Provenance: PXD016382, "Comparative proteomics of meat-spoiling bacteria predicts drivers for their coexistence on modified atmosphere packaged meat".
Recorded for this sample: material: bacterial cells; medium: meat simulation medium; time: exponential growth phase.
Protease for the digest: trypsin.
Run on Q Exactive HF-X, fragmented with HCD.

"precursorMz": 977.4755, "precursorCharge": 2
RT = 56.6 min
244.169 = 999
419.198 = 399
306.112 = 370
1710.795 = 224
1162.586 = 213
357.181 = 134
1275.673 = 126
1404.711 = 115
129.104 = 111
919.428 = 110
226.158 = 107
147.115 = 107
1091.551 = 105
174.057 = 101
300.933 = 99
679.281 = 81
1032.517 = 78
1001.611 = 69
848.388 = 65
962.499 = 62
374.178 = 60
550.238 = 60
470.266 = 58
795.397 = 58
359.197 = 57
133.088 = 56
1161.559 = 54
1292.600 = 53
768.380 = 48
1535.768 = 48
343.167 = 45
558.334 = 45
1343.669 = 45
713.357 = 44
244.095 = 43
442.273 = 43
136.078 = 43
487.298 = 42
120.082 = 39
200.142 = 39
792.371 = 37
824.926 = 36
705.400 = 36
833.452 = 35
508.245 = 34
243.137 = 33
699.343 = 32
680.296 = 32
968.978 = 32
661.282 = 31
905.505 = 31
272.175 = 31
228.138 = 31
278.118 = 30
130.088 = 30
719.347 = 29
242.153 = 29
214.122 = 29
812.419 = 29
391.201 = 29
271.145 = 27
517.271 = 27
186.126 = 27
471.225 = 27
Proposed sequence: SW[Dioxidation]LMELAEEQFAKDPK (0.90)
PTMs: dioxidation on W2
Molecular formula: C87H132N20O29S
Monoisotopic mass: 1952.9190 Da
Precursor error: +8.9 ppm
Matched intensity: 71%
Cleavages seen: 14 of 15
Residues whose order the peaks leave open: S1-W2
Explained peaks:
mz,ion
120.082,imm(F)
129.104,y1-H2O
130.088,y1-NH3
147.115,y1
200.142,AK internal
226.158,y2-H2O
243.137,EL internal
244.169,y2
278.118,a2
306.112,b2
359.197,y3
374.178,LME internal
391.201,a3
419.198,b3
470.266,y4-NH3
487.298,y4
550.238,b4
558.334,y5
661.282,b5-H2O
679.281,b5
705.400,y6
768.380,y13(2+)
792.371,b6
824.926,y14(2+)
833.452,y7
962.499,y8
968.978,precursor-NH3(2+)
1091.551,y9
1162.586,y10
1275.673,y11
1404.711,y12
1535.768,y13
1710.795,b14